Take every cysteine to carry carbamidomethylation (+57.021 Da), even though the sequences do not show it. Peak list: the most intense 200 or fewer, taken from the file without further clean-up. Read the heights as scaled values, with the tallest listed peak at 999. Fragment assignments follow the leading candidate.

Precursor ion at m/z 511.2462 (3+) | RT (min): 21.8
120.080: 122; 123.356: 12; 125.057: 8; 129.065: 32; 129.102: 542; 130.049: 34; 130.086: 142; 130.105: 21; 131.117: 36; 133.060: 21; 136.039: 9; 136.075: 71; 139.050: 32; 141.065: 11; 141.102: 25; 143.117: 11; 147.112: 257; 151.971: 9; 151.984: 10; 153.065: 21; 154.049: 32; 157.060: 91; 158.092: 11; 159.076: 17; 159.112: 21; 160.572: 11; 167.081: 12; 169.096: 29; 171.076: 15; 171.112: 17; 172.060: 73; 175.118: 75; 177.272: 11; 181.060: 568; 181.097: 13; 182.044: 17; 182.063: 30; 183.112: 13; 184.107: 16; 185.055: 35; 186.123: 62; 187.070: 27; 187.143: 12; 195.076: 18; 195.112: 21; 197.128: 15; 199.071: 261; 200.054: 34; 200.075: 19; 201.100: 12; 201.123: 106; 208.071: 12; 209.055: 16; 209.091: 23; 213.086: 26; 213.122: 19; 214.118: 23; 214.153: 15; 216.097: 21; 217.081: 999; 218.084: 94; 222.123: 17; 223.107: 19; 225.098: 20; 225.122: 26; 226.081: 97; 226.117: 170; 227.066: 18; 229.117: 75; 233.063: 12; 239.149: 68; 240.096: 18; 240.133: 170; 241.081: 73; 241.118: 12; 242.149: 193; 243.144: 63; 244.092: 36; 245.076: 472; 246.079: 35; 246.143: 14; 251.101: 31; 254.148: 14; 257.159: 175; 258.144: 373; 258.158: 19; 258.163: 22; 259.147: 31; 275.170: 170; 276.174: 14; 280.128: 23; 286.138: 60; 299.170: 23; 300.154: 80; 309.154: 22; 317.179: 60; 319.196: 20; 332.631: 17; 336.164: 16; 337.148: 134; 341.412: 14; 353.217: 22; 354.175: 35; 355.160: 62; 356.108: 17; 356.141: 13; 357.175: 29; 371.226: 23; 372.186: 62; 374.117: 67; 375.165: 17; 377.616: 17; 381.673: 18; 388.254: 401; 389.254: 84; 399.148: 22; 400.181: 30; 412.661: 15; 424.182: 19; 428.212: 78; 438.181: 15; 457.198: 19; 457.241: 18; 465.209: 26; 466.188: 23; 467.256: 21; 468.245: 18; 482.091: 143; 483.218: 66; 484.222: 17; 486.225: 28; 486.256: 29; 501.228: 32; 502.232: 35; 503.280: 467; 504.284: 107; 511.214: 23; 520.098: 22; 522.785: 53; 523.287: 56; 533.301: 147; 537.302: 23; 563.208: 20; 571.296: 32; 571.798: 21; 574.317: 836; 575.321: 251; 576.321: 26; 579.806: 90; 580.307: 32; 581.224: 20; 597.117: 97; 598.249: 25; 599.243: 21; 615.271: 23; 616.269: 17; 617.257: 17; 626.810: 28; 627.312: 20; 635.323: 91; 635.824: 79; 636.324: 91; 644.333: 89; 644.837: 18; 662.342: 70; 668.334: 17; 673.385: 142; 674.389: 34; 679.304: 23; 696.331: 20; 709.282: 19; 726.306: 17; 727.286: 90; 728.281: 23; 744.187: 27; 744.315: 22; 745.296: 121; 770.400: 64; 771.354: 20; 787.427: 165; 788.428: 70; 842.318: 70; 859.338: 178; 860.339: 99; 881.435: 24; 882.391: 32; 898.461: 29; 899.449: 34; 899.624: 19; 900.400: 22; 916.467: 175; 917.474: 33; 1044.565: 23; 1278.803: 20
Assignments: 147.112 (y1 +K), 275.170 (y2 +Q), 388.254 (y3 +L), 503.280 (y4 +D), 574.317 (y5 +A), 673.385 (y6 +V), 787.427 (y7 +N), 916.467 (y8 +E), 1044.565 (y9 +K), 522.785 (y9++), 579.806 (y10++ +N), 644.333 (y11++ +E), 245.076 (b2 +DE), 374.117 (b3 +E), 745.296 (b6 +NKE), 859.338 (b7 +N), 129.102 (y1-H2O), 130.086 (y1-NH3), 257.159 (y2-H2O), 258.144 (y2-NH3), 371.226 (y3-NH3), 486.256 (y4-NH3), 770.400 (y7-NH3), 898.461 (y8-H2O), 899.449 (y8-NH3), 571.296 (y10-NH3++), 635.323 (y11-H2O++), 227.066 (b2-H2O), 356.108 (b3-H2O), 598.249 (b5-H2O), 727.286 (b6-H2O), 842.318 (b7-NH3), 217.081 (a2), 143.117 (VA-CO internal), 159.076 (AD-CO internal), 171.112 (VA internal), 186.123 (NV-CO internal), 187.070 (AD internal), 201.123 (DL-CO internal), 214.118 (NV internal), 214.153 (LQ-CO internal), 216.097 (EN-CO internal), 226.081 (EN-H2O internal), 229.117 (DL internal), 242.149 (LQ internal), 243.144 (NK internal), 244.092 (EN internal), 286.138 (VAD internal), 300.154 (ADL internal), 354.175 (ENK-H2O internal), 357.175 (DLQ internal), 372.186 (ENK internal), 400.181 (NVAD internal), 428.212 (ADLQ internal), 486.225 (NKEN internal), 501.228 (EENK internal), 130.105 (y1-H2O M+1), 218.084 (a2 M+1), 246.079 (b2 M+1), 258.163 (y2-H2O M+1), 259.147 (y2-NH3 M+1), 276.174 (y2 M+1), 389.254 (y3 M+1), 504.284 (y4 M+1), 523.287 (y9++ M+1), 571.798 (y10-NH3++ M+1), 575.321 (y5 M+1), 576.321 (y5 M+2), 580.307 (y10++ M+1), 635.824 (y11-H2O++ M+1), 636.324 (y11-H2O++ M+2), 644.837 (y11++ M+1), 674.389 (y6 M+1), 788.428 (y7 M+1), 860.339 (b7 M+1), 917.474 (y8 M+1)
Candidates, best first:
1) DEENKENVADLQK [99%]
Theoretical neutral mass: 1530.7162 Da
Error: +0.4 ppm
Explained intensity: 66%
Cleavages seen: 11 of 12
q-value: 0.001
Source protein: Nucleoporin NUP116/NSP116 (NUP116, Q02630)
Position in protein: 931-943
Protein's organism: Saccharomyces cerevisiae
Termini: one end was not made by the enzyme
Residues the ladder does not order: D1-E2

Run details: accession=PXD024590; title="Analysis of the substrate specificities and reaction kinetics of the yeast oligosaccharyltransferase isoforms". The sample derives from Saccharomyces cerevisiae. The study compares the two isoforms of the yeast oligosaccharyltransferase complex, containing either Ost3p or Ost6p, purified from engineered strains that express only one isoform. Mass spectrometry of the purified complexes measured glycosylation site occupancy (after EndoH treatment) and site-specific glycan profiles on the complex glycoproteins Stt3p, Wbp1p and Ost1p. Kinetic assays with synthetic peptides and lipid-linked oligosaccharides were done separately by UPLC. Experimental condition: strain: BY4742 derivative; material: purified oligosaccharyltransferase complex; genotype: OST3 complex only (ost6 deletion, OST3 overexpression, OST4-1D4 tag); extract: tryptic peptides, EndoH deglycosylated. Protease for the digest: trypsin. Instrument used: Q Exactive. Fragmentation used: HCD.